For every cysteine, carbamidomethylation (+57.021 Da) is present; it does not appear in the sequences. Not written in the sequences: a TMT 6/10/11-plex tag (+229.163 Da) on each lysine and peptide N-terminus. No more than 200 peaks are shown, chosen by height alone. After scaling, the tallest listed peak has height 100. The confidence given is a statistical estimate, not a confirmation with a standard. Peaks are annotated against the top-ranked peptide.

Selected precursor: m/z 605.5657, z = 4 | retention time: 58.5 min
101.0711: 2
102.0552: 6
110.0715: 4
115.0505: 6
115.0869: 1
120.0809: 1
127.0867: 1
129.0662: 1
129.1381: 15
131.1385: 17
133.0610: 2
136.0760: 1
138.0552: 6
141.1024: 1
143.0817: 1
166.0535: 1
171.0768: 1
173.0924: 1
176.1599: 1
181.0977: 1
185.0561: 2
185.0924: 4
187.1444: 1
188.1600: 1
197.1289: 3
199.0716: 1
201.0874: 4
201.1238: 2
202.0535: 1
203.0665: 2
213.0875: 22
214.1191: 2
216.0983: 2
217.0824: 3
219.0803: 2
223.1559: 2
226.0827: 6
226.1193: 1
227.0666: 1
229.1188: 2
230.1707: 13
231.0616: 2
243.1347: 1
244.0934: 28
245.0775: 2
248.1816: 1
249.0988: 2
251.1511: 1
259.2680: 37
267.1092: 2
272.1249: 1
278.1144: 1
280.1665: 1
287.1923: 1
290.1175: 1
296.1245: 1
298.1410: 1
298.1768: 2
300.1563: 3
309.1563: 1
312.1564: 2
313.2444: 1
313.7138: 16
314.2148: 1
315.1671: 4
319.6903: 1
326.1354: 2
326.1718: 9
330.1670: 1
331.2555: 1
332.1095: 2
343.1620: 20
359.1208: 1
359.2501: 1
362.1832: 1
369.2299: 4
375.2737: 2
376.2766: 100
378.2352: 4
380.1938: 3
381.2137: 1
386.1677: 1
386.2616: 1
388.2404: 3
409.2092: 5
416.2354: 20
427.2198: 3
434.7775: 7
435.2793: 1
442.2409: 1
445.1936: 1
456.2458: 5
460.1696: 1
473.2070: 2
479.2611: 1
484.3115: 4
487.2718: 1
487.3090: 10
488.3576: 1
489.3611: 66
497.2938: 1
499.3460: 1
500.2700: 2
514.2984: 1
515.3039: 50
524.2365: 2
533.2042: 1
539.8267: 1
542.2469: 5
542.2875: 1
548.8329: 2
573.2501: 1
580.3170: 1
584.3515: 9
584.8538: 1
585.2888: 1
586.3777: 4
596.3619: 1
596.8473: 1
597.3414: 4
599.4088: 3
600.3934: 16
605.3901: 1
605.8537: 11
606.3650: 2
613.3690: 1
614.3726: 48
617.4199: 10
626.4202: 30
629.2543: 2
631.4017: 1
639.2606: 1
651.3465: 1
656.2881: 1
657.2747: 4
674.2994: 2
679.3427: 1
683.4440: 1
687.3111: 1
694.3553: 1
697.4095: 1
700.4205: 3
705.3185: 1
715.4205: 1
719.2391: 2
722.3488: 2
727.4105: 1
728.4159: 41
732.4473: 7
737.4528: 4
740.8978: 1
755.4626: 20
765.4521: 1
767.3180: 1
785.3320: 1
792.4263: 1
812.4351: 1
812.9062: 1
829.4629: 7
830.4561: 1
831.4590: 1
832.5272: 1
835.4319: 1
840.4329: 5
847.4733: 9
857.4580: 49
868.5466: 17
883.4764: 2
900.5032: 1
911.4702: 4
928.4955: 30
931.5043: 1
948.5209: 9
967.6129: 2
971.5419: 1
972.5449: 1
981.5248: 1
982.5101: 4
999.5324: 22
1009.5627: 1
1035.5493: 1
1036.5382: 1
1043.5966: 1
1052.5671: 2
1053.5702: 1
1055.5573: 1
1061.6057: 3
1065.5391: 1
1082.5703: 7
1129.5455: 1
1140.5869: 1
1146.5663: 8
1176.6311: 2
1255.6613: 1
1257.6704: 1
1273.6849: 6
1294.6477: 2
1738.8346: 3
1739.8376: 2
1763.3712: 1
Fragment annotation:
101.0711	imm(Q)
102.0552	imm(E)
115.0869	internal AA-28
129.1381	reporter
131.1385	reporter
143.0817	internal AA
173.0924	internal EA-28
185.0924	internal PD-28
199.0716	internal TD-18
201.0874	internal EA
201.1238	internal EV-28
203.0665	internal DD-28
213.0875	internal PD
214.1191	internal VN
216.0983	internal NE-28
217.0824	internal TD
219.0803	internal AM[Oxidation]
226.0827	internal NE-18
229.1188	internal EV
230.1707	tag ion
231.0616	internal DD
244.0934	internal NE
272.1249	internal EAA
287.1923	b1
290.1175	internal AAM[Oxidation]
312.1564	internal DLT-18
326.1718	internal PDL
330.1670	internal DLT
332.1095	internal TDD
343.1620	internal VNE
359.1208	internal DDQ
359.2501	y1-17
376.2766	y1
386.1677	internal NEAA
388.2404	a2
416.2354	b2
427.2198	internal PDLT
445.1936	internal DLTD
460.1696	internal TDDQ
473.2070	internal M[Oxidation]PDL
487.3090	a3
489.3611	y2
497.2938	b3-18
515.3039	b3
542.2469	internal PDLTD
586.3777	a4
596.3619	b4-18
599.4088	y3-18
600.3934	y3-17
614.3726	b4
617.4199	y3
657.2747	internal PDLTDD
700.4205	a5
715.4205	y4-17
728.4159	b5
732.4473	y4
829.4629	y5-18
840.4329	b6-17
847.4733	y5
857.4580	b6
900.5032	a7
911.4702	b7-17
928.4955	b7
948.5209	y6
971.5419	a8
972.5449	a8+i
981.5248	b8-18
982.5101	b8-17
999.5324	b8
1043.5966	y7-18
1061.6057	y7
1082.5703	b9-64
1129.5455	b9-17
1146.5663	b9
1176.6311	y8
1273.6849	y9
1294.6477	b11-64
1738.8346	b15-64
1739.8376	b15-64+i
Best candidate: GEVVNEAAM[Oxidation]PDLTDDQLK
Assignment confidence: high, 99%
Modifications: oxidation on M9
Molecular formula: C97[13C]8H173N23[15N]2O37S
Matched intensity: 71%
Bond coverage: 17 of 17
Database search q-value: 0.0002
Stretches of unproven order: none

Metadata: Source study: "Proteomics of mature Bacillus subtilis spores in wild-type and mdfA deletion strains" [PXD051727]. The sample was sourced from Bacillus subtilis PY79. The proteins had been digested by trypsin. Instrument: Orbitrap Fusion.